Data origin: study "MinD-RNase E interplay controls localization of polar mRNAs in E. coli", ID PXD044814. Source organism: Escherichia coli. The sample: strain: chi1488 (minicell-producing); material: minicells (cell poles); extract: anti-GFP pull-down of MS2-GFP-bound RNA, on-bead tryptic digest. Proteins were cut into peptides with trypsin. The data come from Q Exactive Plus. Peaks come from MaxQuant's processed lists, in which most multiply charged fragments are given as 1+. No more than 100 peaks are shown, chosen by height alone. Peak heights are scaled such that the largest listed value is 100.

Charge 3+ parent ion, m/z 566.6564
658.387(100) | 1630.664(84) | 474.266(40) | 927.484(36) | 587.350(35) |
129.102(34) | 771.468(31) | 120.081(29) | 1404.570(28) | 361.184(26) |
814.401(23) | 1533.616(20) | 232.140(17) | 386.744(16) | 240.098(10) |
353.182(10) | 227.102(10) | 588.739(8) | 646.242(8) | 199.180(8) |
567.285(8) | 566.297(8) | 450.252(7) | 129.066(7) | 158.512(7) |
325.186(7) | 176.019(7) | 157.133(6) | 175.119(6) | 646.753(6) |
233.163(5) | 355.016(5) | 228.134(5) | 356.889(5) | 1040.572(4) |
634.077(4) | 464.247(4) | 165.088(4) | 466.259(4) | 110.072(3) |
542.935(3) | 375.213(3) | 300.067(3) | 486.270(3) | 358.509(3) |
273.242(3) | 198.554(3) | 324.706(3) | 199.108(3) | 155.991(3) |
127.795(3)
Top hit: LKGNTGENLLALLEGR
Estimated confidence: 0.99
PTMs: none; Theoretical neutral mass: 1696.9472 Da; Precursor error: +0.1 ppm; Share of listed intensity explained: 45%; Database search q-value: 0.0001; Protein match: Small ribosomal subunit protein uS4 (rpsD, P0A7W0); Protein positions: 82-97; Measured neutral mass: 1696.947 Da
Peak annotations:
- y1, 175.119
- y2, 232.140
- y3, 361.184
- y4, 474.266
- y5, 587.350
- y6, 658.387
- y7, 771.468
- b8, 814.401
- b9, 927.484
- b9++, 464.247
- b10, 1040.572
- int. NL, 228.134